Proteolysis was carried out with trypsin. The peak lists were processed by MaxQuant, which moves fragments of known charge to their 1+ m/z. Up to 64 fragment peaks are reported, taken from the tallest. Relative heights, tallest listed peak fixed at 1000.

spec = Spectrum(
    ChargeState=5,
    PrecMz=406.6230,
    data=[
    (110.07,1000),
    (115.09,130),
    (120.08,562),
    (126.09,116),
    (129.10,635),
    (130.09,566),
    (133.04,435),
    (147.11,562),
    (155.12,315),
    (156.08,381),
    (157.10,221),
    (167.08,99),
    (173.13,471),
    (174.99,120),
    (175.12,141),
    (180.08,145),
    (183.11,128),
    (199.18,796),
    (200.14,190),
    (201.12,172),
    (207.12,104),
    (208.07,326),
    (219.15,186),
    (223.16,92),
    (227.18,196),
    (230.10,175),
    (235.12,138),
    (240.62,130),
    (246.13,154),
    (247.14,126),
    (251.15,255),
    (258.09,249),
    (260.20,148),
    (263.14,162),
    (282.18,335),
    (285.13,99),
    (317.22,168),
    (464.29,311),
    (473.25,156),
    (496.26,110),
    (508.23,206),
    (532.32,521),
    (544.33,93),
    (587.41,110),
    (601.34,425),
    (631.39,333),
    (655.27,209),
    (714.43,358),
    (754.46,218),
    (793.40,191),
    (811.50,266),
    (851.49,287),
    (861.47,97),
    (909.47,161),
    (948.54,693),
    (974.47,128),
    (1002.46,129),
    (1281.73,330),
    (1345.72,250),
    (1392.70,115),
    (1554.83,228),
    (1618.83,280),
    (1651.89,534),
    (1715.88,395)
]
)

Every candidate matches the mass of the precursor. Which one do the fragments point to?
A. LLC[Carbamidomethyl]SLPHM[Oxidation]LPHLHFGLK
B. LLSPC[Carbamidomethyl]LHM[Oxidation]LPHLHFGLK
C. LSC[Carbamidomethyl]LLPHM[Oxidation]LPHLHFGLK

The answer is B, LLSPC[Carbamidomethyl]LHM[Oxidation]LPHLHFGLK.

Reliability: 99%
Fragment ions:
y(1): 147.11
y(2): 260.20
y(3): 317.22
y(4): 464.29
y(5): 601.34
y(5)^3: 201.12
y(6): 714.43
y(7): 851.49
y(8): 948.54
y(11): 1345.72
y(13): 1618.83
y(14): 1715.88
b(2): 227.18
y(1)-18: 129.10
y(1)-17: 130.09
y(11)-64: 1281.73
y(13)-64: 1554.83
y(14)-64: 1651.89
a(2): 199.18
int. PH-28: 207.12
int. LH-28: 223.16
int. PC[Carbamidomethyl]-28: 230.10
int. PH: 235.12
int. LH: 251.15
int. PC[Carbamidomethyl]: 258.09
int. HF: 285.13
int. PC[Carbamidomethyl]LH: 508.23
int. PC[Carbamidomethyl]LHM[Oxidation]: 655.27
imm(H): 110.07
imm(F): 120.08
imm(C(cam)): 133.04